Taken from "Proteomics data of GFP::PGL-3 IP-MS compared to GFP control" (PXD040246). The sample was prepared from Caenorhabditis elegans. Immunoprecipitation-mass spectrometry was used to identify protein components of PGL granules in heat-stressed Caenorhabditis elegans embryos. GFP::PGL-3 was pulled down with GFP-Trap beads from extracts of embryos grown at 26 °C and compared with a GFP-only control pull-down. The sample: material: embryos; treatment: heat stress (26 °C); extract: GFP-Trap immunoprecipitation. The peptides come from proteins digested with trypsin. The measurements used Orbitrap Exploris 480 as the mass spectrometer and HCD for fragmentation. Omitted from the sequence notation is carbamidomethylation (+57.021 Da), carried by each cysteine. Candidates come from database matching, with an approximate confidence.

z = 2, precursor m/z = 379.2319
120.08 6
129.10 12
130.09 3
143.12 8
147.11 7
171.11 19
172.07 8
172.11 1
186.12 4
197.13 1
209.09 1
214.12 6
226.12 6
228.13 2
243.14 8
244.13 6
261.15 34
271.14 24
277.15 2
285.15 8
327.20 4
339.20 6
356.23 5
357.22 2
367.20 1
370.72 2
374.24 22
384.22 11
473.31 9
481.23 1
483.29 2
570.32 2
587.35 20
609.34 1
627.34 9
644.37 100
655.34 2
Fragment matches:
  129.10 y1-H2O
  130.09 y1-NH3
  143.12 a2
  147.11 y1
  171.11 b2
  172.07 int(GN)
  186.12 int(NV-CO)
  214.12 int(NV)
  228.13 int(IN)
  243.14 y2-H2O
  244.13 y2-NH3
  261.15 y2
  271.14 int(GNV)
  285.15 b3
  327.20 int(NVI)
  356.23 y3-H2O
  367.20 b4-NH3
  370.72 precursor-NH3(2+)
  374.24 y3
  384.22 b4
  473.31 y4
  570.32 y5-NH3
  587.35 y5
  627.34 y6-NH3
  644.37 y6
Plausible peptides:
* IGNVINK, probability 99%
Molecular formula: C33H60N10O10; Precursor error: -0.2 ppm; Bonds covered: 6 of 6; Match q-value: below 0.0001